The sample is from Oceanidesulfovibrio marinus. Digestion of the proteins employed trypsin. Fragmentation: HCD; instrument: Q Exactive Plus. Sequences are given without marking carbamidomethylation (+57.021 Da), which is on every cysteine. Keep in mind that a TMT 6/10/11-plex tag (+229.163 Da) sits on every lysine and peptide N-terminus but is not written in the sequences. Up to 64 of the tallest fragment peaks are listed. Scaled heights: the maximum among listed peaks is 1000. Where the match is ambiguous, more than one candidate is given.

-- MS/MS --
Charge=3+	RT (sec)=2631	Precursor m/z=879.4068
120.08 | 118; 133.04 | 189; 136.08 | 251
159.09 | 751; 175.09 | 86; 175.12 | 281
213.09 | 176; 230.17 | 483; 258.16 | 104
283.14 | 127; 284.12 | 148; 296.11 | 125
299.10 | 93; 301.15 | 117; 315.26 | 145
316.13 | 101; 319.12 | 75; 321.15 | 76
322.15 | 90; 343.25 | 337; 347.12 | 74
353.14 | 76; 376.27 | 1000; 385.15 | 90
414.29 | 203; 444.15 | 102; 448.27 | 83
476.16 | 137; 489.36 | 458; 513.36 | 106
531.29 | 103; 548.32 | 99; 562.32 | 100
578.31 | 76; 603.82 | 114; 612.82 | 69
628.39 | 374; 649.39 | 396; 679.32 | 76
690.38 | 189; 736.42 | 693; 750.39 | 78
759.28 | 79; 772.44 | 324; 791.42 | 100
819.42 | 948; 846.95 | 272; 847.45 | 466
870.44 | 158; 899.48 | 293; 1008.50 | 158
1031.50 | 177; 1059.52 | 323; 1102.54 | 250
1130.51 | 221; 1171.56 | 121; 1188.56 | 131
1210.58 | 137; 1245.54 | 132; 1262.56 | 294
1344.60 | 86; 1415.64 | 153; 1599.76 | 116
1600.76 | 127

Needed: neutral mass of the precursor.
Neutral mass = 3 × (m/z − 1.00728) = 2635.199 Da.

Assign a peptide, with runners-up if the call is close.
* AFNQEPDACWECYSCIK (confident, 99%)

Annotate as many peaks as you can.
mz,ion
120.08,Imm-F
133.04,Imm-C(cam)
136.08,Imm-Y
159.09,Imm-W
213.09,int PD
230.17,cleaved tag
284.12,int PDA
316.13,int WE
319.12,int CW-CO
347.12,int CW
376.27,y1+
444.15,int PDAC
448.27,b2+
476.16,int CWE
489.36,y2+
562.32,b3+
649.39,y3+
690.38,b4+
736.42,y4+
759.28,int PDACWE
791.42,a5+
819.42,b5+
899.48,y5+
1031.50,b7+
1059.52,y6+
1102.54,b8+
1188.56,y7+
1245.54,b9-NH3+
1262.56,b9+

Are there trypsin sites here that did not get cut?
It has none.

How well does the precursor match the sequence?
The m/z should be 879.4043 in theory, so the error is +2.8 ppm.

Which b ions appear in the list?
b2, b3, b4, b5, b7, b8 and b9.

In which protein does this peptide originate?
Adenylyl-sulfate reductase subunit beta (aprB, A0A6P1ZM66), residues 39 to 55.